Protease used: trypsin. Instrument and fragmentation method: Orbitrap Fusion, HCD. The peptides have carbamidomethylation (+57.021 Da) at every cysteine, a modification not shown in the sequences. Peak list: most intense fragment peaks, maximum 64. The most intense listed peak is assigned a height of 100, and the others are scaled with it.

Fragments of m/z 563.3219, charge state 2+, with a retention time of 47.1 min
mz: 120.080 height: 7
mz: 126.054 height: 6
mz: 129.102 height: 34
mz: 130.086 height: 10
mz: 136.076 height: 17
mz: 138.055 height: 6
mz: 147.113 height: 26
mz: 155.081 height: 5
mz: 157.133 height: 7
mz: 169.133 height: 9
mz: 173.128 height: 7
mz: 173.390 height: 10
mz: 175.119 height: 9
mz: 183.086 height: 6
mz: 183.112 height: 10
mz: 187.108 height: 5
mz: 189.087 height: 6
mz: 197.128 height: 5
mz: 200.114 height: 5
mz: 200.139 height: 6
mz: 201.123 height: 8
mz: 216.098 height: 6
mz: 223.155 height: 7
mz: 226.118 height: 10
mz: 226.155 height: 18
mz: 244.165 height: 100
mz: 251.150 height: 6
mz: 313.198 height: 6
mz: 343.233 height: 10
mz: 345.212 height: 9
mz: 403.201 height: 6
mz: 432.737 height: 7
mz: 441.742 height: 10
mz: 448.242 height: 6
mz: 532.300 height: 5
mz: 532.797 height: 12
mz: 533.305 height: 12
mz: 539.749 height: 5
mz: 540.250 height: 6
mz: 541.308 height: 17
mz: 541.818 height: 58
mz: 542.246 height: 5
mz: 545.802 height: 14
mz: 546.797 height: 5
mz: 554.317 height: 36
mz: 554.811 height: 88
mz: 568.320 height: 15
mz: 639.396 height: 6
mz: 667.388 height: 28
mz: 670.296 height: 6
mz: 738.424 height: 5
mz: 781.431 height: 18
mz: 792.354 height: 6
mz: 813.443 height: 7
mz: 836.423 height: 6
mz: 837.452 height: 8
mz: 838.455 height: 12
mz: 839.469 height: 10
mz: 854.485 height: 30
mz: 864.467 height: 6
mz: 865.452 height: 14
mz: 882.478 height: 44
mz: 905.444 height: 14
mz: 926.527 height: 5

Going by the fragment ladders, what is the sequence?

Precursor: m/z 563.3219; charge: 2+; neutral mass: 1124.629 Da.

The y ions, taken from the C-terminus, build up from water plus a proton (19.018):
y1 147.113: +128.095 = K
y2 244.165: +97.052 = P
y3 345.212: +101.047 = T
y 813.443: +468.231 = a gap that this step does not resolve
y 926.527: +113.084 = L/I
From the last y ion to the whole peptide (MH+): 199.11 = maybe A + Q; order not shown

The b ladder begins at 1.007 (a proton) and is read from the N-terminus:
b 200.114: +199.107 = maybe A + Q; order not shown
b 313.198: +113.084 = L/I
b 568.320: +255.122 = a gap that this step does not resolve
b 667.388: +99.068 = V
b 781.431: +114.043 = N
b 882.478: +101.047 = T
How far from the last b ion to MH+ minus water? 225.15 = maybe K + P; order not shown

Together the steps give <199.107>L<255.122>VNTPK, with each open stretch written as its mass. Any L could be I.

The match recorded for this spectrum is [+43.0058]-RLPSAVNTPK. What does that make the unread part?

[+43.0058]-R accounts for the 199.107 gap (calc. 199.107).
PSA accounts for the 255.122 gap (calc. 255.122).
Whole peptide: calculated 1124.630 Da, measured 1124.629.

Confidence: 0.85
Ions assigned: 129.102 y1-H2O+ | 130.086 y1-NH3+ | 147.113 y1+ | 200.114 b1+ | 216.098 NT internal | 226.155 y2-H2O+ | 244.165 y2+ | 313.198 b2+ | 345.212 y3+ | 432.737 b8-H2O++ | 441.742 b8++ | 554.317 precursor-H2O++ | 554.811 precursor-NH3++ | 568.320 b5+ | 639.396 a6+ | 667.388 b6+ | 781.431 b7+ | 813.443 y8+ | 854.485 a8+ | 864.467 b8-H2O+ | 865.452 b8-NH3+ | 882.478 b8+ | 926.527 y9+